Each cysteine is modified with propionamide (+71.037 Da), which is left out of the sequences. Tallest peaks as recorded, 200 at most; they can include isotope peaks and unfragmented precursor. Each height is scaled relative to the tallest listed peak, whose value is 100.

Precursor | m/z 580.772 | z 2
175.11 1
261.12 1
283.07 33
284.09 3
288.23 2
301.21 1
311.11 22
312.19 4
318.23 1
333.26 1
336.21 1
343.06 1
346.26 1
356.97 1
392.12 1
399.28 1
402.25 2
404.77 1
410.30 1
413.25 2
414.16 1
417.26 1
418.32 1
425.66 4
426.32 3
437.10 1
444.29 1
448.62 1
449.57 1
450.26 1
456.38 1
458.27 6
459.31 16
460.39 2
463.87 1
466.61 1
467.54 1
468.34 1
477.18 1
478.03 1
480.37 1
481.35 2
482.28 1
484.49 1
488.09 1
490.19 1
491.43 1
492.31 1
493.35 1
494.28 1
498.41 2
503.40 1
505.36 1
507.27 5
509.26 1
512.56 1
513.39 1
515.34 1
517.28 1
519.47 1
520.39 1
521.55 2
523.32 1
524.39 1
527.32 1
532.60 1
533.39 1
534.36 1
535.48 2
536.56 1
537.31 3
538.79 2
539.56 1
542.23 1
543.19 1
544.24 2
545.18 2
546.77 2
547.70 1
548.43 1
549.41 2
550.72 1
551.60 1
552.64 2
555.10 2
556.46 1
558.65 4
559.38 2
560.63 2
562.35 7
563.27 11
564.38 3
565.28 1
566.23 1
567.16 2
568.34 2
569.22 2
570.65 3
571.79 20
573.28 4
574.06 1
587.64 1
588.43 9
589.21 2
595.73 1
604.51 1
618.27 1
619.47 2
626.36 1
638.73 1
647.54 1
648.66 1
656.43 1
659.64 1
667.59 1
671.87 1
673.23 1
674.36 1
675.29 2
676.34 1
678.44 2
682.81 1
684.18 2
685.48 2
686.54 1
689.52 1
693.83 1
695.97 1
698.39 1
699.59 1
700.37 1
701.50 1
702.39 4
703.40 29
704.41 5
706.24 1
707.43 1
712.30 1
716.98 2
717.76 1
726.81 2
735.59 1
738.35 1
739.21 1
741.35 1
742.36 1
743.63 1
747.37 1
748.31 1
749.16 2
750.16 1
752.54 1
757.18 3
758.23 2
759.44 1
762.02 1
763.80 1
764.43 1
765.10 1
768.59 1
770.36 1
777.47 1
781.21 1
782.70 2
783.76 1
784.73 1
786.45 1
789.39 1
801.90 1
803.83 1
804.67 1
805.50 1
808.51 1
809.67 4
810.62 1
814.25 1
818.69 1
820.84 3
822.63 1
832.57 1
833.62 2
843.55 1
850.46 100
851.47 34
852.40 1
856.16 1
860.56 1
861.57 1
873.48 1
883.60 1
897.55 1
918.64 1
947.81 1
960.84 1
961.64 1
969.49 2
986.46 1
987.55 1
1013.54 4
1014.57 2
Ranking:
#1 FYFDEGNLR (99%)
Elemental formula: C54H73N13O16
Theoretical neutral mass: 1159.5298 Da
Explained intensity: 55%
Residues whose order the peaks leave open: G6-R9
Annotated peaks: y7 850.46; y7 M+1 851.47; a2 283.07; y6 703.40; b2 311.11; precursor-H2O++ 571.79; y4 459.31; y5 588.43; b3 458.27; y6 M+1 704.41; y8++ 507.27; b5 702.39; b4 573.28; y8 1013.54; y8 M+1 1014.57; y4 M+1 460.39

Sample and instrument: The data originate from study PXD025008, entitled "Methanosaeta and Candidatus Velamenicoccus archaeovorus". The sample: run type: fraction series; organism: Methanosaeta and Candidatus Velamenicoccus archaeovorus (enrichment culture); material: cells; medium: methanogenic medium with limonene as carbon source; fraction: gel slice 01. Proteins were subjected to digestion with trypsin. Setup: LTQ Orbitrap Velos, CID. Fragment m/z values are accurate only to about 0.5.